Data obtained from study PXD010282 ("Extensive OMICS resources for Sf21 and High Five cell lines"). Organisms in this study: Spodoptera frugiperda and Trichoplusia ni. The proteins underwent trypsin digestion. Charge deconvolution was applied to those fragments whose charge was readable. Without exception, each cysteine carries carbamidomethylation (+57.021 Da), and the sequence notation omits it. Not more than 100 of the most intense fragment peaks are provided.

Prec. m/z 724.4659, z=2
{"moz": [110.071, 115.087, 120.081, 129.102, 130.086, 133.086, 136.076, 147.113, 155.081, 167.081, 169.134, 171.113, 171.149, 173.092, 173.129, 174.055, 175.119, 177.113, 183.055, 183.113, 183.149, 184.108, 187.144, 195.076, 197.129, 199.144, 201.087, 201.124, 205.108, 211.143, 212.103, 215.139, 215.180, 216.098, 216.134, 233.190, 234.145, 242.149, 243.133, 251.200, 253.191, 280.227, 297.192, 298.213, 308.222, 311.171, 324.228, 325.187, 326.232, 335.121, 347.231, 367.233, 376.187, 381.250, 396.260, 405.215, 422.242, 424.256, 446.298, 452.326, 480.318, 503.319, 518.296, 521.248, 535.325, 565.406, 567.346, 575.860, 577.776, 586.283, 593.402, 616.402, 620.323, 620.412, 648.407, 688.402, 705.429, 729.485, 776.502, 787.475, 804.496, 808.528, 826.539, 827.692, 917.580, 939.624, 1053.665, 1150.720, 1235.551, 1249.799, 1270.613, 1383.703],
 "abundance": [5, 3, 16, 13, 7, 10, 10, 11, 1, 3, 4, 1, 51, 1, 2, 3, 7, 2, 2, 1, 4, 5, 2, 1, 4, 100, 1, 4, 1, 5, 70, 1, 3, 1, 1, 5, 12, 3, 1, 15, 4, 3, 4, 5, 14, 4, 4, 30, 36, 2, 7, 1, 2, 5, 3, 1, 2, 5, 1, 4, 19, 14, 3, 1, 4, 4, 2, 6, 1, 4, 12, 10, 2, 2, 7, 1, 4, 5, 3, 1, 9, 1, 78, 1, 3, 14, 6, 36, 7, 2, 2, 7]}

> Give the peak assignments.
199.14  b2
826.54  y8
212.10  internal PN
171.15  a2
1150.72  y11
325.19  internal PNL
480.32  internal PLLGV
939.62  y9
503.32  y5
129.10  y1-H2O
593.40  internal PLLGVI
234.15  y2
147.11  y1
616.40  y6
347.23  y3
648.41  internal PNLPLL
130.09  y1-NH3
575.86  y11 2+
1053.67  y10
211.14  internal LP
381.25  internal PLLG
184.11  internal PN-CO
424.26  internal VPNL
729.49  y7
298.21  b3
197.13  internal VP
535.33  internal PNLPL
169.13  internal VP-CO
324.23  internal LPL
311.17  internal VPN
201.12  internal IS
183.15  internal LP-CO
422.24  internal PNLP
567.35  y11-NH3 2+
173.13  internal IS-CO
216.13  y2-H2O
446.30  y4
171.11  internal LG
808.53  y8-H2O
183.11  internal IS-H2O

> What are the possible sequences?
VVVPNLPLLGVISK, 99%

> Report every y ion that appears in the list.
y1, y2, y3, y4, y5, y6, y7, y8, y9, y10 and y11.

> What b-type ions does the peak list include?
b2 and b3.

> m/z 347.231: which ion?
mz=347.231; ion=y3; description=the last 3 residues (ISK), charge 1+